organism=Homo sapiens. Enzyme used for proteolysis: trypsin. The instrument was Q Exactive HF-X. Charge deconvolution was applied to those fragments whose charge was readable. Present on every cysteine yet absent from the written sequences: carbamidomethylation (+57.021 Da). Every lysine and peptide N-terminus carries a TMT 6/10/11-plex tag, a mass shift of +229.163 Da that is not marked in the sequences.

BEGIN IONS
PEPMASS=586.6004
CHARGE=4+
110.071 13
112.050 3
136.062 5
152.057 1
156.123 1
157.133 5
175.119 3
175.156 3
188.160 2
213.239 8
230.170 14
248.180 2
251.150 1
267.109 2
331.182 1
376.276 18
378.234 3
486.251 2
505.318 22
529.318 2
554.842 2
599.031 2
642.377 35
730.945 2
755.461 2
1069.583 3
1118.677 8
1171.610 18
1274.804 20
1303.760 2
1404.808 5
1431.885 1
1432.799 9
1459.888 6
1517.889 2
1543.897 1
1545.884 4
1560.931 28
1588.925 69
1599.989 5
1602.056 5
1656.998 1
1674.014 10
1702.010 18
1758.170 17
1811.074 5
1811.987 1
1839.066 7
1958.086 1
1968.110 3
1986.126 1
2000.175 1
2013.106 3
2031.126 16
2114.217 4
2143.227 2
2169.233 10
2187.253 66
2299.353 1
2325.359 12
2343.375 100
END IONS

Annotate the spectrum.
y1 +K (376.276); y2 +E (505.318); y3 +H (642.377); y4 +I (755.461); y4++ (378.234); y7 +ANE (1069.583); y11 (2000.175); b5 (1274.804); b7 +AN (1459.888); b8 +E (1588.925); b9 +I (1702.010); b10 +H (1839.066); b11 +E (1968.110); a7 (1431.885); a8 (1560.931); a9 (1674.014); a10 (1811.074); precursor (2343.375); immonium H (110.071); whole tag (230.170)

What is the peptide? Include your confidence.
NTKKDANEIHEK
Confidence: confident
Other possibilities: none close

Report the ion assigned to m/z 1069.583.
Identity of m/z 1069.583: y7 - the last 7 residues (ANEIHEK), charge 1+.

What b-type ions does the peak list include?
b5, b7, b8, b9, b10 and b11.